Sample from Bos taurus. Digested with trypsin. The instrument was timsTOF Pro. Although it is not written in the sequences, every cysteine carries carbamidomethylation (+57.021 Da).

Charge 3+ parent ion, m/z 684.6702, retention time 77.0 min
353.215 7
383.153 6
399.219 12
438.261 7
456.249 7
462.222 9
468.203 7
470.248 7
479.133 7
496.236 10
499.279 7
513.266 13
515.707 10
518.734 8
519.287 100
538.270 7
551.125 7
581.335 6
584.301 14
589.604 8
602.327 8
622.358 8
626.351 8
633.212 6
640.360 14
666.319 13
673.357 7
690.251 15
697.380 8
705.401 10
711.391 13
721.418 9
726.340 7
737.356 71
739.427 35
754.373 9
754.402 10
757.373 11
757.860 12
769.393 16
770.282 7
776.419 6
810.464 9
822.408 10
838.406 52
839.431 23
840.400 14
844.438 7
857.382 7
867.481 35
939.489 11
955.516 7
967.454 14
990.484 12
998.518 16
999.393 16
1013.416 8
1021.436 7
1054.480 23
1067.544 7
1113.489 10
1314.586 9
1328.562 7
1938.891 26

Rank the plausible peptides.
* IIGLDQVAGMSETAM[Oxidation]PGAFK, probability 99%

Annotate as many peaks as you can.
{"519.287": "y5", "737.356": "y7", "838.406": "y8", "739.427": "b7", "867.481": "b9", "1938.891": "y19", "1054.480": "y10", "998.518": "b10", "640.360": "b6", "967.454": "y9", "666.319": "y6", "990.484": "y10-CH4SO", "399.219": "internal IGLD", "810.464": "b8", "721.418": "b7-H2O", "518.734": "y10-H2O++", "602.327": "y6-CH4SO", "622.358": "b6-H2O", "1067.544": "b11-H2O", "673.357": "y7-CH4SO"}

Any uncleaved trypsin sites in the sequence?
The peptide contains none.

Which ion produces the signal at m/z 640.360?
At m/z 640.360 the ion is b6, which denotes the first 6 residues (IIGLDQ), charge 1+.

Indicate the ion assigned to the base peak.
Ion: y5. m/z: 519.287. Corresponds to the last 5 residues (PGAFK), charge 1+.

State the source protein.
Myosin-9 (MYH9, F1MQ37), residues 618 to 637.